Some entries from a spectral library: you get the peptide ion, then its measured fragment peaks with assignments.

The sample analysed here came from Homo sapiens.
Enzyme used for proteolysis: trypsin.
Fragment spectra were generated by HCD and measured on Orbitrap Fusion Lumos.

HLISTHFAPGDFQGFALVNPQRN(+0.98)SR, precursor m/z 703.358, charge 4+
175.119 31 y1, 178.240 47, 223.155 102 a2,
251.150 161 b2, 262.151 530 y2, 270.108 49 PGD internal,
323.177 34, 331.192 135, 336.184 40 b6-H2O^2+,
345.190 427 b6^2+, 346.223 24 b3-H2O, 364.234 33 b3,
377.178 33 y3, 404.726 57, 418.724 380 b7^2+,
440.245 24, 454.242 318 b8^2+, 516.292 23,
534.303 53 b5-H2O, 545.235 25 PGDFQ internal, 552.313 65 b5,
578.314 35 y10^2+, 586.298 30, 588.793 52 b11^2+,
624.369 29, 635.318 312 y17^3+, 651.848 25 y11^2+,
657.335 47, 658.997 28 y18^3+, 661.377 35 a6,
662.327 21 b12^2+, 671.361 41 b6-H2O, 680.359 188 y12^2+,
681.882 29, 689.372 144 b6, 694.871 34,
744.388 77 y13^2+, 754.040 25, 754.867 25 b14^2+,
817.922 165 y14^2+, 821.901 34, 836.440 54 b7,
854.093 77 y23^3+, 855.405 23 y7-NH3, 875.435 62 y15^2+,
879.482 28 a8, 891.788 54 y24^3+, 894.478 21,
903.946 141 y16^2+, 907.477 158 b8, 943.467 28 y17-H2O^2+,
943.964 59 y17-NH3^2+, 952.473 999 y17^2+, 979.483 24 y18-NH3^2+,
987.991 260 y18^2+, 1006.552 56, 1061.525 130 y19^2+,
1098.567 49, 1226.625 22, 1244.590 51,
1373.693 32, 1545.754 30, 1642.793 159,
1713.829 40
Match confidence: 98%

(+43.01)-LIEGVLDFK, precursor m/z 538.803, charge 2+
120.081 38 immonium F, 129.102 348 a1, 133.086 96,
136.075 31, 147.113 44 y1, 149.045 21,
157.097 248 b1, 171.112 46, 173.128 18,
177.112 28, 178.239 39, 178.243 197,
199.107 94, 199.180 237, 215.139 39 IE-CO internal,
222.076 34, 225.159 51, 227.175 78,
243.134 52 IE internal, 268.129 85 EGV-H2O internal, 270.181 156 b2,
280.165 27, 283.048 27, 286.139 82 EGV internal,
294.181 226 y2, 298.176 19, 299.061 33,
300.155 32 IEG internal, 301.058 45, 326.198 20,
339.694 59 y6^2+, 353.218 32, 363.202 29,
371.229 77 a3, 381.213 100 b3-H2O, 399.223 113 b3,
409.208 130 y3, 417.034 26, 418.034 41,
445.074 69, 453.777 35, 456.245 55 b4,
480.280 63, 482.299 28, 488.278 39,
496.240 36, 504.243 49, 506.105 30,
510.631 22, 510.651 26, 514.250 31,
522.292 123 y4, 529.796 30 precursor-H2O^2+, 581.327 21,
621.359 40 y5, 627.333 18, 660.369 50 y6-H2O,
661.317 19, 678.380 999 y6, 789.413 134 y7-H2O,
791.463 39, 807.423 731 y7, 878.495 107,
920.507 348 y8
Match confidence: 85%

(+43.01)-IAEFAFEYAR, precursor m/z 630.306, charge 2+
120.081 388 immonium F, 129.102 721 a1, 133.086 253,
136.076 299 immonium Y, 149.158 95, 149.165 110,
149.167 102, 149.174 126, 149.182 157,
149.190 240, 149.198 399, 149.207 691,
149.214 548, 149.222 367, 149.230 211,
149.238 146, 149.246 111, 149.247 116,
149.253 108, 149.261 99, 149.270 75,
157.097 355 b1, 175.119 272 y1, 178.242 469,
179.081 101, 185.128 130, 199.180 91,
201.087 232 AE internal, 207.076 113, 214.143 193,
228.134 396 b2, 249.159 86, 256.129 85,
272.171 229, 314.170 109, 320.160 91,
348.155 113 AEF internal, 357.176 368 b3, 357.213 92,
400.183 85, 409.219 215 y3, 488.637 94,
495.256 89, 503.282 77, 504.244 127 b4,
513.266 135, 538.262 230 y4, 556.319 170,
602.043 220, 612.334 84, 612.375 123,
685.329 672 y5, 694.351 108, 719.382 206,
754.911 98, 756.366 677 y6, 793.419 183,
811.954 128, 832.466 94, 903.434 897 y7,
940.487 336, 1032.476 502 y8, 1053.571 90,
1103.514 999 y9
Match confidence: 90%